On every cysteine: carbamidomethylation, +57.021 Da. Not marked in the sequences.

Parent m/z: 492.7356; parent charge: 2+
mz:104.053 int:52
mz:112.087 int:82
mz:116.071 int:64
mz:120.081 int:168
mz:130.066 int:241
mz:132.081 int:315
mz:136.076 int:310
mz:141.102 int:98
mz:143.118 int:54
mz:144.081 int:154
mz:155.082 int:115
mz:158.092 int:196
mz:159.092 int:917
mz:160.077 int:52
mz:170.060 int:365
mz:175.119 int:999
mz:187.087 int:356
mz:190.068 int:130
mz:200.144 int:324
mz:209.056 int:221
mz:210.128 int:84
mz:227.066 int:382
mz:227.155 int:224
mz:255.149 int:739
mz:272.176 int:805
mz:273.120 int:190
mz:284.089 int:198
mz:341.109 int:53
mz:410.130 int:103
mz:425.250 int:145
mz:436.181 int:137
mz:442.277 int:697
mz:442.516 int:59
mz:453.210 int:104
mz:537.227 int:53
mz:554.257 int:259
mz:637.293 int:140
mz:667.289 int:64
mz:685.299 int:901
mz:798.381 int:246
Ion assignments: y1 +R 175.119; y3 +YD 453.210; y4 +T 554.257; y5 +M 685.299; y6 +I 798.381; y1-NH3 158.092; y2-NH3 273.120; y3-NH3 436.181; y4-NH3 537.227; y5-H2O 667.289; a2 272.176; imm M 104.053; imm R-NH3 112.087; imm Y 136.076; imm W 159.092
Putative IDs: {"WIMTYDR": "confident, 99%"}
Chemical formula: C45H65N11O12S
Cleavages seen: 5 of 6
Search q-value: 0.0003
Stretches of unproven order: Y5-D6

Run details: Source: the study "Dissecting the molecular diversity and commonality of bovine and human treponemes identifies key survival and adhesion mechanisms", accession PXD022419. Recorded for this sample: material: cell pellet. Proteins were digested with trypsin. Source instrument: Q Exactive.